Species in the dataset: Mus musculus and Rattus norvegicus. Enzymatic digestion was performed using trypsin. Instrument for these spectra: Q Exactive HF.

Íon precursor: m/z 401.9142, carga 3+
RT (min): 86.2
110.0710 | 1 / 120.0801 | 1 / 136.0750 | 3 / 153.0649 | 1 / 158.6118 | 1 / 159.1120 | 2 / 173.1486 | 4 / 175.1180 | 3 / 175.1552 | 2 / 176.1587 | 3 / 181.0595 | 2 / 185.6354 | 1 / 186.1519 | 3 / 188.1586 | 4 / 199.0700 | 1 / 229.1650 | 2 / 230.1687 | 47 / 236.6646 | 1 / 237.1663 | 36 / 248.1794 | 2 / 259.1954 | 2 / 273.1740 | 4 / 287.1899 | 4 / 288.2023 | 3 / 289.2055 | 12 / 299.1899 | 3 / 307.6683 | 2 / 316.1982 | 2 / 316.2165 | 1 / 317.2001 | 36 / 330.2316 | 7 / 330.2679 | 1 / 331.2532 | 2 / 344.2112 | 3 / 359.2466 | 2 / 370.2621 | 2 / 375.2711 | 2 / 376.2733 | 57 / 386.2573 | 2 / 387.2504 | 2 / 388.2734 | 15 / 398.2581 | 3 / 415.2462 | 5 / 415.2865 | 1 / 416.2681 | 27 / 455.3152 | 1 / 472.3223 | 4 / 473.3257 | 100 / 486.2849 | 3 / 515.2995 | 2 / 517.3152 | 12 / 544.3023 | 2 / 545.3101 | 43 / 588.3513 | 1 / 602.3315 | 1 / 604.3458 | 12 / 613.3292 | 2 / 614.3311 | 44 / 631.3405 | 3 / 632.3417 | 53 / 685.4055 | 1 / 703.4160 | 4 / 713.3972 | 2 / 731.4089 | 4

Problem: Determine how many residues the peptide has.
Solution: Number of residues: 7.

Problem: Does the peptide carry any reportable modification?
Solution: Yes. Present: a TMT 6/10/11-plex tag on the N-terminus and a TMT 6/10/11-plex tag on K7.

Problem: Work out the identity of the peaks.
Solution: 376.27 -> y1 +K[TMT6plex], 473.33 -> y2 +P, 237.17 -> y2²⁺, 317.20 -> b1 +[TMT6plex]-S, 416.27 -> b2 +V, 545.31 -> b3 +E, 632.34 -> b4 +S, 731.41 -> b5 +V, 359.25 -> y1-NH3, 455.32 -> y2-H2O, 398.26 -> b2-H2O, 614.33 -> b4-H2O, 713.40 -> b5-H2O, 289.21 -> a1, 388.27 -> a2, 517.32 -> a3, 604.35 -> a4, 703.42 -> a5, 230.17 -> cleaved tag

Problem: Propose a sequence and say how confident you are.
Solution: [TMT6plex]-SVESVPK[TMT6plex] [99%]

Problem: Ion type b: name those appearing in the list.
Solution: b1, b2, b3, b4 and b5.

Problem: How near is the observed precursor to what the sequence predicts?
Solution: The calculated m/z equals 401.9165; accordingly, the error equals -5.7 ppm.

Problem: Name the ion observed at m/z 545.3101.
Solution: The peak at m/z 545.3101 is the ion b3, which here means the first 3 residues (SVE), charge 1+.

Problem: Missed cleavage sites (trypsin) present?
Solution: Missed cleavages: none.